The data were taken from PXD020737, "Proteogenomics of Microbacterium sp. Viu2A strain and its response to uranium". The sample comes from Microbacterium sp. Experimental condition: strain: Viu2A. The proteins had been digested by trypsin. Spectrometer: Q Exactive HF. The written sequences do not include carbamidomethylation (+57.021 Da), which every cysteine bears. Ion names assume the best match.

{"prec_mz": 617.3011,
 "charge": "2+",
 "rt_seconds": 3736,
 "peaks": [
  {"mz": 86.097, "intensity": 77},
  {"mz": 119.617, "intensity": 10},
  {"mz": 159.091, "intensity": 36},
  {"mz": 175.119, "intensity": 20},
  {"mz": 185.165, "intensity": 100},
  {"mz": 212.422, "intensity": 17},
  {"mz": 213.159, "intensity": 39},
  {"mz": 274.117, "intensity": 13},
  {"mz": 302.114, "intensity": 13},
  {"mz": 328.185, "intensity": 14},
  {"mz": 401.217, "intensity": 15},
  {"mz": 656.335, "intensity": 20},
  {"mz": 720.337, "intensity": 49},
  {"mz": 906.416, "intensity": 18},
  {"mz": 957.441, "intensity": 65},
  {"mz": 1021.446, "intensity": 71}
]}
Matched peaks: 185.165 [a2+]; 86.097 [L/I immonium]; 1021.446 [y8+]; 957.441 [y8-CH4SO+]; 720.337 [y6+]; 213.159 [b2+]; 159.091 [W immonium]; 175.119 [y1+]; 656.335 [y6-CH4SO+]; 906.416 [y7+]; 401.217 [y3+]; 328.185 [b3+]; 274.117 [int. DW-CO]; 302.114 [int. DW]
Possible sequences:
  VLDWAM(ox)TPER - near certain, 99%
Mods: oxidation on M6 | Chemical formula: C54H84N14O17S | Calculated monoisotopic mass: 1232.5860 Da | Matched intensity: 95% | Bond coverage: 5 of 9 | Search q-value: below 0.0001 | Observed mass: 1232.588 Da